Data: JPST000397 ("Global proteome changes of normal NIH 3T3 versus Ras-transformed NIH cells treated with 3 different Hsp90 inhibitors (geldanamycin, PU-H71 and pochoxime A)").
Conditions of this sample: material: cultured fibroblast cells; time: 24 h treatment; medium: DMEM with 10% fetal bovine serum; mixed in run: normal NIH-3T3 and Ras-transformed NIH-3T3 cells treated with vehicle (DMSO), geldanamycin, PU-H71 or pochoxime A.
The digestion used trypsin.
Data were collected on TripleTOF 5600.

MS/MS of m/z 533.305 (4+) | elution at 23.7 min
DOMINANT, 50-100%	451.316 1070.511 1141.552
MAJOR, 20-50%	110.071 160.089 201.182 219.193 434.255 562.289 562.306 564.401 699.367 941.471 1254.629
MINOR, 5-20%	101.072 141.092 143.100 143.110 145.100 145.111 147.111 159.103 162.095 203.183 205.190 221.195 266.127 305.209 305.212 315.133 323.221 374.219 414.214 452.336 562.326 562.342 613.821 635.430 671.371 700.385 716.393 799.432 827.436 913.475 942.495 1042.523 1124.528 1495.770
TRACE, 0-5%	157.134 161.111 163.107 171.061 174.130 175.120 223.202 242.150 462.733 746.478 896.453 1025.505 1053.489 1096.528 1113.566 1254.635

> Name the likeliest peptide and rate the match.
[iTRAQ8plex]-EQHQNEALLQAIK[iTRAQ8plex] (confidence 99%)

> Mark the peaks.
* 451.316 = y1
* 564.401 = y2
* 635.430 = y3
* 434.255 = b1
* 562.306 = b2
* 699.367 = b3
* 827.436 = b4
* 414.214 = b4^2
* 941.471 = b5
* 1070.511 = b6
* 1141.552 = b7
* 1254.635 = b8
* 1495.770 = b10
* 746.478 = y4-17
* 462.733 = b5-17^2
* 1053.489 = b6-17
* 1124.528 = b7-17
* 671.371 = a3
* 799.432 = a4
* 913.475 = a5
* 1042.523 = a6
* 242.150 = int(LQ)
* 101.072 = immonium Q
* 110.071 = immonium H
* 305.212 = intact tag

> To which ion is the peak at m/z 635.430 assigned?
m/z 635.430 is y3: the last 3 residues (AIK), charge 1+.

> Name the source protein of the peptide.
Tetratricopeptide repeat protein 4 (Ttc4, Q8R3H9), residues 215 to 227.

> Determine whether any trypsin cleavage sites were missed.
No missed sites.

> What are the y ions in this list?
y1, y2 and y3.